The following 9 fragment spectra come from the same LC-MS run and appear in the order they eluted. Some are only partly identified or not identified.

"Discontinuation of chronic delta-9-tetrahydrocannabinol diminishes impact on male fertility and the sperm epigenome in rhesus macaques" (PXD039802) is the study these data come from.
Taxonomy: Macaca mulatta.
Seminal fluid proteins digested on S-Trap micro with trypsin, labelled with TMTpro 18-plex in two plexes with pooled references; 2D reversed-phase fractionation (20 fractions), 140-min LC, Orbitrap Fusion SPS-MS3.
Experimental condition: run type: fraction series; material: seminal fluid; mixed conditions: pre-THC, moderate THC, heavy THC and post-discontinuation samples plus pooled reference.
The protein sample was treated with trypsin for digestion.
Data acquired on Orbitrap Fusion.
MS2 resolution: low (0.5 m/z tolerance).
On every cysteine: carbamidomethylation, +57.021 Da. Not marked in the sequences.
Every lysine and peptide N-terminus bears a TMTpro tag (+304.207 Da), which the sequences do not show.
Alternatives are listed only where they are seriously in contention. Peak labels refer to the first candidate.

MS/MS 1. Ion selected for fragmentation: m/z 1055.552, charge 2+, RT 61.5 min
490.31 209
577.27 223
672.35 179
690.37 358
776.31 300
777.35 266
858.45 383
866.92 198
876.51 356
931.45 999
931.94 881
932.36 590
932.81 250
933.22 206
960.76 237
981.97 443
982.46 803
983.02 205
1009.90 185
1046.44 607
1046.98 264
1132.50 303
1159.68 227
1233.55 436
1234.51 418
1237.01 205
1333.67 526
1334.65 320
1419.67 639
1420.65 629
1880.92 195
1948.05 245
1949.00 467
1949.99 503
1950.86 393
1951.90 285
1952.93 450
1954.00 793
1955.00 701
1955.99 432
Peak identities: 776.31 (y7) | 932.36 (y8) | 1132.50 (y10) | 1233.55 (y11) | 1419.67 (y13) | 490.31 (b2) | 577.27 (b3) | 690.37 (b4) | 777.35 (b5) | 876.51 (b6) | 1333.67 (b10) | 866.92 (b14 2+) | 931.45 (b15 2+) | 981.97 (b16 2+) | 672.35 (b4-H2O) | 858.45 (b6-H2O) | 1159.68 (b9-H2O) | 1046.98 (parent-NH3 2+) | 1234.51 (y11 13C) | 1334.65 (b10 13C) | 1420.65 (y13 13C)
Matches:
1. GQSISVTSIRPCAAETQ at M+1: 90%

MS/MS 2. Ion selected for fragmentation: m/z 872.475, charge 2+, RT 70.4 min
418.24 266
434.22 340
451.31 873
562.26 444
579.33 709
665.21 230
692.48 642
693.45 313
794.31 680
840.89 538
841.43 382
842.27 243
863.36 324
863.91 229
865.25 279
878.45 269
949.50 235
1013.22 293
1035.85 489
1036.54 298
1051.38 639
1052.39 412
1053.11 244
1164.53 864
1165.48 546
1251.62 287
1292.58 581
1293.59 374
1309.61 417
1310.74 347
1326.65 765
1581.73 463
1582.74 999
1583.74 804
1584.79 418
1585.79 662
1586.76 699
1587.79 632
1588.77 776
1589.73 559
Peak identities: 451.31 (y1) | 579.33 (y2) | 692.48 (y3) | 878.45 (y4) | 949.50 (y5) | 1309.61 (y8) | 434.22 (b1) | 665.21 (b3) | 794.31 (b4) | 865.25 (b5) | 1051.38 (b6) | 1164.53 (b7) | 1292.58 (b8) | 863.91 (parent-NH3 2+) | 693.45 (y3 13C) | 1052.39 (b6 13C) | 1165.48 (b7 13C) | 1293.59 (b8 13C) | 1310.74 (y8 13C)
Matches:
1. EACEAWLQK at M+1: 90%

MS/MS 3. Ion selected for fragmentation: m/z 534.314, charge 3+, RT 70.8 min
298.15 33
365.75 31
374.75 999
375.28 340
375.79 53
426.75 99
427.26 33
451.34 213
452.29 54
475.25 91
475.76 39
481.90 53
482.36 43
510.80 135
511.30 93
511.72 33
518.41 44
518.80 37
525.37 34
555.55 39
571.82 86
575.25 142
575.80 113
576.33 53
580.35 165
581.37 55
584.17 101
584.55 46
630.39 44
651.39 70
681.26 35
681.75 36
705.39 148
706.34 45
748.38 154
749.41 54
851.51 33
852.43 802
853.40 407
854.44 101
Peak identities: 451.34 (y1) | 580.35 (y2) | 651.39 (y3) | 748.38 (y4) | 374.75 (y4 2+) | 705.39 (b4) | 852.43 (b5) | 426.75 (b5 2+) | 510.80 (b7 2+) | 575.25 (b8 2+) | 365.75 (y4-H2O 2+) | 452.29 (y1 13C) | 581.37 (y2 13C) | 706.34 (b4 13C) | 749.41 (y4 13C) | 853.40 (b5 13C)
Matches:
1. TLDAFPAEK at M+1: 85%

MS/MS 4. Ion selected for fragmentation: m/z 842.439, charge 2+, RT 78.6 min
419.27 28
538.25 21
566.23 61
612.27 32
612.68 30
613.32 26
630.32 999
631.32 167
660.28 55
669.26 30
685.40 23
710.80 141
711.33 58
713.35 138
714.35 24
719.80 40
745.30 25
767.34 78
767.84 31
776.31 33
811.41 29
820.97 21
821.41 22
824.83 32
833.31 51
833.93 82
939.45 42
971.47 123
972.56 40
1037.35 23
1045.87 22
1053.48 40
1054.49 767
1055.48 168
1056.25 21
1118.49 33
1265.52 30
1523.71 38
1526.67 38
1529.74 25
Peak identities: none made
Matches: unknown

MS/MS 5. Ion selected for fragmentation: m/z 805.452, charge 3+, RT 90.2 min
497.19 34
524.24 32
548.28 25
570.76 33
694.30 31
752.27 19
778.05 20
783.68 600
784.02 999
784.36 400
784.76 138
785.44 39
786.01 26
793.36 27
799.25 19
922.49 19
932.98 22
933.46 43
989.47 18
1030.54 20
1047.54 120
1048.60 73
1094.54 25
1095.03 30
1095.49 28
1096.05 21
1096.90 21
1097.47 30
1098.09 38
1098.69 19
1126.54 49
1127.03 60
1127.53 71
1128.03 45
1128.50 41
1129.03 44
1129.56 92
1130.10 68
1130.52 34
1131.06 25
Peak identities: none made
Matches: unassigned

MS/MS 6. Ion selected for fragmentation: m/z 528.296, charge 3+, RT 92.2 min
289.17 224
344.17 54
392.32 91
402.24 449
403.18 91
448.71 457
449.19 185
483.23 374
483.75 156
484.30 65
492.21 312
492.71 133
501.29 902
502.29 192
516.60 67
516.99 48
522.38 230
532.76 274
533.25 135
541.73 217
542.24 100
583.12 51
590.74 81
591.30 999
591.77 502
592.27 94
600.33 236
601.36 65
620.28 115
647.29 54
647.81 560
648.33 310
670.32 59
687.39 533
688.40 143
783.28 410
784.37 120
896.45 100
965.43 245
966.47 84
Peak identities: none made
Matches: unknown

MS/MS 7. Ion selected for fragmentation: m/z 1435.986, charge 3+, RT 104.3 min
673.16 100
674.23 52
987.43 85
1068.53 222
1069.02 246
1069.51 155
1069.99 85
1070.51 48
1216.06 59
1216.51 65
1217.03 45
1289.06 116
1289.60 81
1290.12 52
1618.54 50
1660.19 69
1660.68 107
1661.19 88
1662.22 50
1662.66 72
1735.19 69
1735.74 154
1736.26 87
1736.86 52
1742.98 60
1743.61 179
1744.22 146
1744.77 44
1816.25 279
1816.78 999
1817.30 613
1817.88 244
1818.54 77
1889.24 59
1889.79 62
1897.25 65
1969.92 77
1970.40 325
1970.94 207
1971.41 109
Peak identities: 987.43 (y28 3+) | 1662.66 (y32 2+) | 1289.60 (b6) | 1216.51 (b17 2+) | 1660.68 (a10) | 1816.78 (b11 or b30 2+)
Matches:
1. KNMYSGGENVQMNGDTPHDGGHGGGGHGDCEELQR: 60%

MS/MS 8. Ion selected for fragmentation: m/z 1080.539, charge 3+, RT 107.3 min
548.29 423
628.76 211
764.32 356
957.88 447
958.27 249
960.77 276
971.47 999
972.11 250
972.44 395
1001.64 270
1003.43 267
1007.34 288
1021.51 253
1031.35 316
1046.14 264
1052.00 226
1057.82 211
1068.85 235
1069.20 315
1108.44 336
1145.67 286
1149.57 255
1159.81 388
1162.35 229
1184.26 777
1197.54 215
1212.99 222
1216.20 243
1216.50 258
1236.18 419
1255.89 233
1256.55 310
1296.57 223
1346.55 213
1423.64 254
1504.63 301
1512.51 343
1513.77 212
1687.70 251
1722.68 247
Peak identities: 548.29 (y2) | 764.32 (y4) | 1108.44 (y7) | 1184.26 (y19 2+) | 971.47 (b6) | 1197.54 (b8) | 1512.51 (b11) | 1145.67 (b19 2+) | 1346.55 (b22 2+)
Matches:
1. EGFFSVPEDTVSSCTALGTWESPK: 90%

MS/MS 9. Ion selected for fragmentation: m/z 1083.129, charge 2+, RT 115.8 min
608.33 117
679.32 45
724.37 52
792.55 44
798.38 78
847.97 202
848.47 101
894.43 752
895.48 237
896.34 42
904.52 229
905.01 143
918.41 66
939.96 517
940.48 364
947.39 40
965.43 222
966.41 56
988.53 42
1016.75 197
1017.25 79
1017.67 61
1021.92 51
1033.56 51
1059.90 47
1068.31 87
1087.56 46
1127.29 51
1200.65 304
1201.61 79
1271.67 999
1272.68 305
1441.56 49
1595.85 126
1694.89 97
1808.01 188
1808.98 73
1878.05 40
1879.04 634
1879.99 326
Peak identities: none made
Matches: unassigned